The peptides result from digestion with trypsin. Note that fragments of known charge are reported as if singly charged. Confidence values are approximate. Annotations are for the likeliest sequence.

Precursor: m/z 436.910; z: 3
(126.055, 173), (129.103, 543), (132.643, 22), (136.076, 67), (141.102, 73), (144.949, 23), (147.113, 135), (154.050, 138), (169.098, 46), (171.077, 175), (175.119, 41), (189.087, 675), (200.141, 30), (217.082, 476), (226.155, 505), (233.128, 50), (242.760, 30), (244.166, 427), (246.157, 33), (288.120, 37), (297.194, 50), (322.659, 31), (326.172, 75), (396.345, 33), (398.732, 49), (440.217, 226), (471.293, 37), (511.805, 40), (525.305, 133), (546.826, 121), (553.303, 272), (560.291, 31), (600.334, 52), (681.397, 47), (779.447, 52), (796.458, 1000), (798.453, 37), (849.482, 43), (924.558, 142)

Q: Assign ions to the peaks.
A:
mz,ion
147.113,y1
244.166,y2
471.293,y4
600.334,y5
796.458,y7
398.732,y7^2
924.558,y8
546.826,y10^2
217.082,b2
288.120,b3
129.103,y1-H2O
226.155,y2-H2O
681.397,y6-H2O
189.087,a2
141.102,internal AP-CO
169.098,internal AP
297.194,internal APK
326.172,internal PVE
440.217,internal PVEN

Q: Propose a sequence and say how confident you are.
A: SEAPKPVENIPK
Confidence: very strong